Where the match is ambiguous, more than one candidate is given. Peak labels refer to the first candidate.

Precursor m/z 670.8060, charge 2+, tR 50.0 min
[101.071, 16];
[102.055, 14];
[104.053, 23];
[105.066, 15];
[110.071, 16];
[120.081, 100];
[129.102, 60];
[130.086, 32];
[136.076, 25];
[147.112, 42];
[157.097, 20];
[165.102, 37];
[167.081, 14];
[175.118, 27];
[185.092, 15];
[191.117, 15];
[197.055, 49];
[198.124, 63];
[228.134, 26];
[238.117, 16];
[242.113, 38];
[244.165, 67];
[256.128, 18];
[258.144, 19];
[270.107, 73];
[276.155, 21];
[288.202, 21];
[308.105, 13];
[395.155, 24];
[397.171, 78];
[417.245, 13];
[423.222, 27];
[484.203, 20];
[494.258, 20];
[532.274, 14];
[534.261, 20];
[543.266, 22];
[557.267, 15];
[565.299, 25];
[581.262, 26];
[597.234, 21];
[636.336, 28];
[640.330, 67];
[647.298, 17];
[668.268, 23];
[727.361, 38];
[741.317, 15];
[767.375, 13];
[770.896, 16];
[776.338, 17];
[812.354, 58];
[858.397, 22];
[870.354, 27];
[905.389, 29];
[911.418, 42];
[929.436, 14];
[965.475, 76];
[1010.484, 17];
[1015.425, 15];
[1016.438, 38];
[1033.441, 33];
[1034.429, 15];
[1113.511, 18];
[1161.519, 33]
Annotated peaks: 136.076 = imm. Y, 175.118 = y1, 534.261 = y5, 812.354 = y7, 911.418 = y8, 1010.484 = y9
Rank 1: N[+0.9840]SGAVVYDSNTGR - likely
Neutral mass: 1339.597 Da

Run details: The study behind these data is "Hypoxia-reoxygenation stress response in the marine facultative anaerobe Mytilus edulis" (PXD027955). Organism: Mytilus edulis. Sample conditions: material: digestive gland mitochondria; extract: phosphoprotein enrichment; treatment: normoxic control. Protein digestion was performed with trypsin. For these measurements the instrument was Q Exactive.